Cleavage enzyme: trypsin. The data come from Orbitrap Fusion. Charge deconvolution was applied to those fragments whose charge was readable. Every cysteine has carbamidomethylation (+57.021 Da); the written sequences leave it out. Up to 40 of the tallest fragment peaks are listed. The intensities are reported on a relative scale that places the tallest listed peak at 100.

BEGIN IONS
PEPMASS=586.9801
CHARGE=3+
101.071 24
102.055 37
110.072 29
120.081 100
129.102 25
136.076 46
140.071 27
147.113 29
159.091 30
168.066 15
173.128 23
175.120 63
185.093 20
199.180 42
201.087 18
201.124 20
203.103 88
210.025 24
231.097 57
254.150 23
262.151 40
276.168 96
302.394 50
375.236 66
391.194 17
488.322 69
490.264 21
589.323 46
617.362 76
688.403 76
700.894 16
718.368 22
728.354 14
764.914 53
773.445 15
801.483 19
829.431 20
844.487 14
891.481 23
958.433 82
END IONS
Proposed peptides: {"TEEVRVEDIAEIISR": "99%"}
Calculated mass: 1757.9159 Da
Cleavages seen: 9 of 14
Order taken from the database: E3-D8
Labelled peaks:
| m/z | ion |
|---|---|
| 102.055 | immonium E |
| 173.128 | internal IS-CO |
| 175.120 | y1 |
| 201.087 | internal AE |
| 201.124 | internal IS |
| 203.103 | a2 |
| 231.097 | b2 |
| 262.151 | y2 |
| 375.236 | y3 |
| 488.322 | y4 |
| 617.362 | y5 |
| 688.403 | y6 |
| 764.914 | y13++ |
| 801.483 | y7 |
| 829.431 | y14++ |